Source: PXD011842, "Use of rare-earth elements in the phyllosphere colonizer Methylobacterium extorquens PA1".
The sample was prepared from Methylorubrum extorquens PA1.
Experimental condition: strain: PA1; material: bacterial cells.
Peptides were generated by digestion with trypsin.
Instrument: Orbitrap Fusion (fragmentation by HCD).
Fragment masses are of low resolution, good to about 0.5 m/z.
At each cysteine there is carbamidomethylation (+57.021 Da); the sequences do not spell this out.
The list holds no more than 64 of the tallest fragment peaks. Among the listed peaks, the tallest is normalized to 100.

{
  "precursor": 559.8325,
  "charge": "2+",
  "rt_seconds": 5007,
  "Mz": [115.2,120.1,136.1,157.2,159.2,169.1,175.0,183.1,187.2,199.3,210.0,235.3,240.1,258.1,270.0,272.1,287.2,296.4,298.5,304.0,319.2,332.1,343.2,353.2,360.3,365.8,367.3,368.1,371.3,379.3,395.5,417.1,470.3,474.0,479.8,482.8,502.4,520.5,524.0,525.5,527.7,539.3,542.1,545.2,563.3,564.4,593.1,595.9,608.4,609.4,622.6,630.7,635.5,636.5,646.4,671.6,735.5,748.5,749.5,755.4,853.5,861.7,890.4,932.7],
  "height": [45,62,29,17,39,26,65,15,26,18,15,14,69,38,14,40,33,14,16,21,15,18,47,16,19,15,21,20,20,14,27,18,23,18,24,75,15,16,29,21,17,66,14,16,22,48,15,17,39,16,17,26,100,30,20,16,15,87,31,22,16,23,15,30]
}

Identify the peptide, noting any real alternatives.
VSALIAFLER - 99%

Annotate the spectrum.
- 120.1: imm F
- 157.2: y1-H2O
- 159.2: a2
- 169.1: b2-H2O
- 175.0: y1
- 187.2: b2
- 240.1: b3-H2O
- 258.1: b3
- 304.0: y2
- 353.2: b4-H2O
- 371.3: b4
- 417.1: y3
- 564.4: y4
- 635.5: y5
- 636.5: y5 M+1
- 748.5: y6
- 749.5: y6 M+1
- 861.7: y7
- 932.7: y8

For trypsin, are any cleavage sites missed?
No, none.

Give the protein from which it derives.
Transcriptional regulator, LysR family (TK0001_3762, A0A2N9ASL9), residues 285 to 294 (other genes whose proteins hold it: 1).

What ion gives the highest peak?
m/z 635.5 is assigned as y5, that is, the last 5 residues (AFLER), charge 1+.

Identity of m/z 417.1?
m/z: 417.1 | Ion: y3 | Description: the last 3 residues (LER), charge 1+